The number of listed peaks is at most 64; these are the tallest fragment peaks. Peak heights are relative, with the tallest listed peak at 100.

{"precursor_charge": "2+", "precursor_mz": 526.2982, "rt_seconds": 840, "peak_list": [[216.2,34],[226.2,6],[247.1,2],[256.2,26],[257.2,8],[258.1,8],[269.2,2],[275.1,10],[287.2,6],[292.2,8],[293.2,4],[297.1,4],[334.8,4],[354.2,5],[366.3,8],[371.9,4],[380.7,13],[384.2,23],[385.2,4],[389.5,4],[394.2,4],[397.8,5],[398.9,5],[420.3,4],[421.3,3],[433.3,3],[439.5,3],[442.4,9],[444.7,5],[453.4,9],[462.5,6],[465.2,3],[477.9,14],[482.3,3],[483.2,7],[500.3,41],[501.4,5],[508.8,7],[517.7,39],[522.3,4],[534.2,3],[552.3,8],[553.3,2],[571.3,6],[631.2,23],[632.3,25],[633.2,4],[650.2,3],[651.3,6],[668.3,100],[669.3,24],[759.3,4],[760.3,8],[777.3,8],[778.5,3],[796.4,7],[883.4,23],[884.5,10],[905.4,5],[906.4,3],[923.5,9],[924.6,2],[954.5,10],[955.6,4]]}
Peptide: PASKPAPQQK
P(correct): 99%
Mods: none; Calculated mass: 1050.5822 Da; Error: -0.3 ppm; Intensity explained: 68%; Bond coverage: 8 of 9; Protein: Dihydrolipoyllysine-residue succinyltransferase component of 2-oxoglutarate dehydrogenase complex (odhB, P16263); Protein positions: 162-171; Protein's organism: Bacillus subtilis; Order not shown by the fragments: P7-Q8
Fragment ions: 275.1 is y2 | 500.3 is y4 | 571.3 is y5 | 668.3 is y6 | 796.4 is y7 | 883.4 is y8 | 442.4 is y8^2+ | 954.5 is y9 | 477.9 is y9^2+ | 256.2 is b3 | 384.2 is b4 | 552.3 is b6 | 905.4 is b9 | 453.4 is b9^2+ | 258.1 is y2-NH3 | 482.3 is y4-H2O | 483.2 is y4-NH3 | 651.3 is y6-NH3 | 366.3 is b4-H2O | 534.2 is b6-H2O | 632.3 is b7-NH3 | 759.3 is b8-H2O | 760.3 is b8-NH3 | 517.7 is precursor-H2O^2+ | 501.4 is y4 iso1 | 633.2 is b7-NH3 iso1 | 669.3 is y6 iso1 | 884.5 is y8 iso1 | 906.4 is b9 iso1 | 955.6 is y9 iso1

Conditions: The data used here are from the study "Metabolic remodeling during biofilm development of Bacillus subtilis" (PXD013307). The sample is from Bacillus subtilis subsp. subtilis NCIB 3610 = ATCC 6051 = DSM 10. Digested with trypsin. Acquired with HCD fragmentation. Fragment masses are of low resolution, good to about 0.5 m/z.